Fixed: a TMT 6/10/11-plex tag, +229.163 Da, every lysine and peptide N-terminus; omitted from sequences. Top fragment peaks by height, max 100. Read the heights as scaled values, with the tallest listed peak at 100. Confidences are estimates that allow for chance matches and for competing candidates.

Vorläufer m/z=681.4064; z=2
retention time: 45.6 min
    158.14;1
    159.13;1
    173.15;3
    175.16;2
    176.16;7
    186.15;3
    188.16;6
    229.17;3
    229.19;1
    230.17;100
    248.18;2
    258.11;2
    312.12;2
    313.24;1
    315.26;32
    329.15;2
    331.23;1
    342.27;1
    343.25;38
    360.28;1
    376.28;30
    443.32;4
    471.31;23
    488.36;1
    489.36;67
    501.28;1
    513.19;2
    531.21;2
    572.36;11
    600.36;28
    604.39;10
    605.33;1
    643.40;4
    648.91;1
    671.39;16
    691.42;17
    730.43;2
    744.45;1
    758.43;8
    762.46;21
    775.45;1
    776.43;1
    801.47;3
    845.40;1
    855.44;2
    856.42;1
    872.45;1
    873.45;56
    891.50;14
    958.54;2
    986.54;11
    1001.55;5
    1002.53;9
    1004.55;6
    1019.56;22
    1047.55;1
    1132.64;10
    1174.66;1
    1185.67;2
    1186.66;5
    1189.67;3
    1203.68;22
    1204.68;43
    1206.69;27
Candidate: IQEASDLK (very strong)
Chemical formula: C54[13C]8H106N12[15N]2O19
Precursor error: +1.1 ppm
Bond coverage: 7 of 7
Protein: Eukaryotic translation initiation factor 3 subunit J (eIF3j, Q7K550)
Organism: Drosophila melanogaster
Order not fixed by the main ion series: none
Peak labels: 376.28: y1 | 489.36: y2 | 604.39: y3 | 691.42: y4 | 762.46: y5 | 891.50: y6 | 1019.56: y7 | 343.25: b1 | 471.31: b2 | 600.36: b3 | 671.39: b4 | 758.43: b5 | 873.45: b6 | 986.54: b7 | 744.45: y5-H2O | 1001.55: y7-H2O | 1002.53: y7-NH3 | 501.28: y7-H2O^2 | 855.44: b6-H2O | 856.42: b6-NH3 | 315.26: a1 | 443.32: a2 | 572.36: a3 | 643.40: a4 | 730.43: a5 | 958.54: a7 | 258.11: internal QE | 329.15: internal QEA | 230.17: tag ion

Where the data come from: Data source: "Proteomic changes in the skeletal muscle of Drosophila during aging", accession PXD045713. Organism(s): Drosophila melanogaster. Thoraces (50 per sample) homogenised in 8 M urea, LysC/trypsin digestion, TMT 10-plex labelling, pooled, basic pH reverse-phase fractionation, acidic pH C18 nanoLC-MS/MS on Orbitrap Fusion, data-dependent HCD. Recorded for this sample: run type: fraction series; strain: w1118; material: thorax (skeletal muscle), male; mixed conditions: age 1 week and 8 weeks; fraction: 13. The proteins had been digested by trypsin. Recorded with HCD fragmentation (instrument: Orbitrap Fusion).